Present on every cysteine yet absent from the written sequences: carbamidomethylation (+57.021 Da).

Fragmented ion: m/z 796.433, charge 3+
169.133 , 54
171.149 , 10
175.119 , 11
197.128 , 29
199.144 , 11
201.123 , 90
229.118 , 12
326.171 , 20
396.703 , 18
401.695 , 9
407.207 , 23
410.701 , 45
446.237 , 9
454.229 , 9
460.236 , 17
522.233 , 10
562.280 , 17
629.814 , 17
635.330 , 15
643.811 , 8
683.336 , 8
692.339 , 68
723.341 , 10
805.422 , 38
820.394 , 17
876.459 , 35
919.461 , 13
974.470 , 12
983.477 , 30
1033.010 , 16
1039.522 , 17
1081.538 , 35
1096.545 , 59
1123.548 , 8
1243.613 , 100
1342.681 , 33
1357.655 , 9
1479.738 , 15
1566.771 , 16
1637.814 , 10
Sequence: VVIADLNEAAGTALATELGGQFVK
Match probability: 0.60
Close rivals: none close
Neutral mass: 2386.277 Da
Peak assignments:
a2 171.149
y3²⁺ 197.128
b2 199.144

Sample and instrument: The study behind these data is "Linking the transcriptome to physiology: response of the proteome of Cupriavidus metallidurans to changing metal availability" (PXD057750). The sample analysed here came from Cupriavidus metallidurans CH34. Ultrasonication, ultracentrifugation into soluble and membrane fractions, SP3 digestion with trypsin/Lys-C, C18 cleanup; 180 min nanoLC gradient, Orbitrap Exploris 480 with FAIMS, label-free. The digesting enzyme was trypsin. Mass spectrometer Orbitrap Exploris 480, fragmentation HCD.